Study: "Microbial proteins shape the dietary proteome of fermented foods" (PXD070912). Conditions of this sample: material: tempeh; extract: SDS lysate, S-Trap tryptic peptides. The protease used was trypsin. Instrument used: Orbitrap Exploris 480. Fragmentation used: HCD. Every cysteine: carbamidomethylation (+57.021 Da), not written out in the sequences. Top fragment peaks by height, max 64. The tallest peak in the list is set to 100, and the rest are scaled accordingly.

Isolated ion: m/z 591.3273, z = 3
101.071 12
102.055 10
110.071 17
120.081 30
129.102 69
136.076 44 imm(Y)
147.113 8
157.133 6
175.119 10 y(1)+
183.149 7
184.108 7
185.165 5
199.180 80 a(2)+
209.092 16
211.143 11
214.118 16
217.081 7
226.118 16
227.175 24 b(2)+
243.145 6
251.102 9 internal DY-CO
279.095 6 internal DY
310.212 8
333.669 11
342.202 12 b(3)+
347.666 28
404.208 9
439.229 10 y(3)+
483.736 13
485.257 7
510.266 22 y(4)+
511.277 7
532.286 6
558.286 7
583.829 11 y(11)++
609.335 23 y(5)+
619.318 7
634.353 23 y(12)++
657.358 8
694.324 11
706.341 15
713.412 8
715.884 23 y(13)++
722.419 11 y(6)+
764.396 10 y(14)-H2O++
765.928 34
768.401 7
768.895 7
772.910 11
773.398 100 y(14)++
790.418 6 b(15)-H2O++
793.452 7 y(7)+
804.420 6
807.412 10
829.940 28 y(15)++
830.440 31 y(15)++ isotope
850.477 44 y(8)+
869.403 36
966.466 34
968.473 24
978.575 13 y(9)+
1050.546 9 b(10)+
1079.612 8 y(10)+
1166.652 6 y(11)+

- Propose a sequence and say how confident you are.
  LLDYTSTKGAIVAYTR
Certainty: 90%
Competing matches: nothing close

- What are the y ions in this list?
  y1, y3, y4, y5, y6, y7, y8, y9, y10, y11, y12, y13, y14 and y15.

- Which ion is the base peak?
  The identity of the m/z 773.398 peak is y(14)++: the last 14 residues (DYTSTKGAIVAYTR), charge 2+.